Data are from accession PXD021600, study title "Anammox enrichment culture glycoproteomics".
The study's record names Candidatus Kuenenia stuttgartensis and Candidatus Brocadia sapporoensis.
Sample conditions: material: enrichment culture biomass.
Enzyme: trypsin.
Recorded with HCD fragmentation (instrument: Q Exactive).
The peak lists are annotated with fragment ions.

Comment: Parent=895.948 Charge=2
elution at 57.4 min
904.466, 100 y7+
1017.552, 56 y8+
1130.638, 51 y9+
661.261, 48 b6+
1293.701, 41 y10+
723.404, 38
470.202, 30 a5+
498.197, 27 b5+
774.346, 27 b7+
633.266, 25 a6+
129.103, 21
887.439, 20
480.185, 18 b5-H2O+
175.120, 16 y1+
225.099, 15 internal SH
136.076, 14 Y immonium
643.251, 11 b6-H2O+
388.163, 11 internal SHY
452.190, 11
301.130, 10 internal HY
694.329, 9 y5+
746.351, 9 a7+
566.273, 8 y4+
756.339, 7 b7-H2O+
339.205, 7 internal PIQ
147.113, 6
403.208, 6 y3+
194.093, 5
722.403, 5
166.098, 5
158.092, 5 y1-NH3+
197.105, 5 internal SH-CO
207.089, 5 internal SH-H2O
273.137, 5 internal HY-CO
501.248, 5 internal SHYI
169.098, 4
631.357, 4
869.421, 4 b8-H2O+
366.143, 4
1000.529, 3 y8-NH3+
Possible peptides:
1. TGDSHYILPIQYNNR [99%]
PTMs: none; Elemental formula: C79H119N23O25; Intensity explained: 82%; Bond coverage: 8 of 14; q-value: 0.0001; Protein's organism: Kuenenia stuttgartiensis